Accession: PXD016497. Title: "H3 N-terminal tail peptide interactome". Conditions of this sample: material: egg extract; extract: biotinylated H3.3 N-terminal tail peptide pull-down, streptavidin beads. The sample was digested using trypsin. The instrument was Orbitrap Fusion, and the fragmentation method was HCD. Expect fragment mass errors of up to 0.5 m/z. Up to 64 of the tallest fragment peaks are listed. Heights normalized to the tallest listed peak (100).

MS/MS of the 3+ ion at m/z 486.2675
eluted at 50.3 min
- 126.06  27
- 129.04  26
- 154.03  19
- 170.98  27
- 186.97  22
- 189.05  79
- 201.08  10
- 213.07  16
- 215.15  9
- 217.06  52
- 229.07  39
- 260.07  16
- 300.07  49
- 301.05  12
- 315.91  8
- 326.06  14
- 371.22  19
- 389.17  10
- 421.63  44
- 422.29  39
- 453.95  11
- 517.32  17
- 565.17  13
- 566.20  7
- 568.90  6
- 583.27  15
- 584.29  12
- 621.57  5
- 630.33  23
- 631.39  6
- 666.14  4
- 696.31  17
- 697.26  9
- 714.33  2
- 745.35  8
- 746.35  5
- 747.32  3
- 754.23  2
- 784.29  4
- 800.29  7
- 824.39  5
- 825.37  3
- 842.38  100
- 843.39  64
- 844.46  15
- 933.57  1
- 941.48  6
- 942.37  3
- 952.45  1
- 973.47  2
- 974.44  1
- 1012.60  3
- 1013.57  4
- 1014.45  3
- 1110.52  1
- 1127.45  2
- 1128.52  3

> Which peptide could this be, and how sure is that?
SELDAVPDIKELK
Confidence in the match: secure
Could also be: none in contention

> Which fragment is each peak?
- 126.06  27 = unknown
- 129.04  26 = y1-18
- 154.03  19 = unknown
- 170.98  27 = unknown
- 186.97  22 = unknown
- 189.05  79 = a2
- 201.08  10 = unknown
- 213.07  16 = unknown
- 215.15  9 = unknown
- 217.06  52 = b2
- 229.07  39 = unknown
- 260.07  16 = y2
- 300.07  49 = unknown
- 301.05  12 = unknown
- 315.91  8 = y5(2+)
- 326.06  14 = unknown
- 371.22  19 = unknown
- 389.17  10 = y3
- 421.63  44 = y7(2+)
- 422.29  39 = unknown
- 453.95  11 = unknown
- 517.32  17 = y4
- 565.17  13 = unknown
- 566.20  7 = unknown
- 568.90  6 = unknown
- 583.27  15 = unknown
- 584.29  12 = unknown
- 621.57  5 = unknown
- 630.33  23 = y5
- 631.39  6 = y5 M+1
- 666.14  4 = unknown
- 696.31  17 = unknown
- 697.26  9 = unknown
- 714.33  2 = unknown
- 745.35  8 = y6
- 746.35  5 = y6 M+1
- 747.32  3 = unknown
- 754.23  2 = unknown
- 784.29  4 = unknown
- 800.29  7 = unknown
- 824.39  5 = y7-18
- 825.37  3 = unknown
- 842.38  100 = y7
- 843.39  64 = y7 M+1
- 844.46  15 = unknown
- 933.57  1 = unknown
- 941.48  6 = y8
- 942.37  3 = y8 M+1
- 952.45  1 = unknown
- 973.47  2 = unknown
- 974.44  1 = unknown
- 1012.60  3 = y9
- 1013.57  4 = unknown
- 1014.45  3 = unknown
- 1110.52  1 = unknown
- 1127.45  2 = y10
- 1128.52  3 = unknown

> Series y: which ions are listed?
y2, y3, y4, y5, y6, y7, y8, y9 and y10.

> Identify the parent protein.
RNA helicase (XELAEV_18012344mg, A0A974DNL4), residues 883 to 895; the same sequence is also encoded elsewhere (other genes: 1).

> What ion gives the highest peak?
Identity of m/z 842.38: y7 - the last 7 residues (PDIKELK), charge 1+.

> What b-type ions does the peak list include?
b2.